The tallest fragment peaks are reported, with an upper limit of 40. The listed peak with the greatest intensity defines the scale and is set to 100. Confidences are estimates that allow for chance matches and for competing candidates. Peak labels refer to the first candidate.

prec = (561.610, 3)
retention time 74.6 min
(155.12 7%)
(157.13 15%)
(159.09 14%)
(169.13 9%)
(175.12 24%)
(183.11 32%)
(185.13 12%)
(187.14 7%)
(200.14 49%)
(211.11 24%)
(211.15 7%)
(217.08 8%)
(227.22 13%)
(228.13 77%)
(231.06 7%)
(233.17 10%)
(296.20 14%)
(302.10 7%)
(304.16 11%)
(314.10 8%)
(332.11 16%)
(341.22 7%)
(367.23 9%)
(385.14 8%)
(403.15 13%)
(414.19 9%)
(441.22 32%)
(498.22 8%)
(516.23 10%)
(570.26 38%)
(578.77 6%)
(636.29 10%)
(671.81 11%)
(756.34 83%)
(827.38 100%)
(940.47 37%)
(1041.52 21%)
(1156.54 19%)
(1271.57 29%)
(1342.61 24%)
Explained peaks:
175.12  y1
304.16  y2
441.22  y3
570.26  y4
756.34  y5
827.38  y6
414.19  y6(2+)
940.47  y7
1041.52  y8
1156.54  y9
578.77  y9(2+)
1271.57  y10
636.29  y10(2+)
1342.61  y11
671.81  y11(2+)
228.13  b2
341.22  b3
211.11  b2-17
200.14  a2
157.13  internal LA-28
185.13  internal LA
217.08  internal DT
231.06  internal DD
302.10  internal ADD
314.10  internal DDT-18
332.11  internal DDT
403.15  internal ADDT
159.09  imm W
Best hit: INLADDTLAWEHER
Certainty: 99%
Elemental formula: C73H111N21O25; Protein: BOS complex subunit ncln (ncln, Q6NZ07); Protein positions: 354-367; Neutral mass: 1681.808 Da

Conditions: The sample analysed here came from Danio rerio. Anti-GFP agarose immunoprecipitation from oocyte or embryo lysates, on-bead tryptic digestion; nanoLC (PepMap C18, 120 min gradient) on Orbitrap Exploris 480 or Orbitrap Eclipse with FAIMS, data-dependent acquisition. Protease for the digest: trypsin. Spectra were acquired by HCD fragmentation.